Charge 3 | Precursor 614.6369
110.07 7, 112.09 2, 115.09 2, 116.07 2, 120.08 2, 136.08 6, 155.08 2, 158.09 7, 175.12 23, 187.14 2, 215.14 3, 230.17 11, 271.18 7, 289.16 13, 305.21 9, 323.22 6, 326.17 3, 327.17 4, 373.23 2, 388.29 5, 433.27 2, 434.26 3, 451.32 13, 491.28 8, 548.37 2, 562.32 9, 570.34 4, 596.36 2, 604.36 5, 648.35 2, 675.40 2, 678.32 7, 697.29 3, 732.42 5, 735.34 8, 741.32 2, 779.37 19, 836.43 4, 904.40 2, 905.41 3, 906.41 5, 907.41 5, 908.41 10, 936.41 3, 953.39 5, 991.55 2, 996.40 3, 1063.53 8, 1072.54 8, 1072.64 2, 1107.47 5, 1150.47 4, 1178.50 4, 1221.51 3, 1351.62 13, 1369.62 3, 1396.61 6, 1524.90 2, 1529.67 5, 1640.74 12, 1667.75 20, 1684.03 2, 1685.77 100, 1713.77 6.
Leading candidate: (+304.21)-GEIAGPPDTPYEGGR with a sodium ion in place of a proton (+21.982 Da); the site is not settled
Reliability: 0.90
Species: Mus musculus
Observed mass: 1840.889 Da
Labelled peaks: 175.12: y1 | 289.16: y3 | 678.32: y6 | 779.37: y7 | 1351.62: y13 | 491.28: b2 | 604.36: b3 | 675.40: b4 | 732.42: b5 | 1063.53: b8 | 158.09: y1-NH3 | 996.40: y9-NH3 | 1150.47: y11-NH3 | 1221.51: y12-NH3 | 112.09: R-NH3 immonium | 136.08: Y immonium | 305.21: tag ion

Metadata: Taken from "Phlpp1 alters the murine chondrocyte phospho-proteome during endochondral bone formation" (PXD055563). Origin (species): Mus musculus. Experimental condition: material: chondrocytes; extract: total protein (unenriched); fraction: 12. Peptides were generated by digestion with trypsin. Instrument = Orbitrap Fusion Lumos.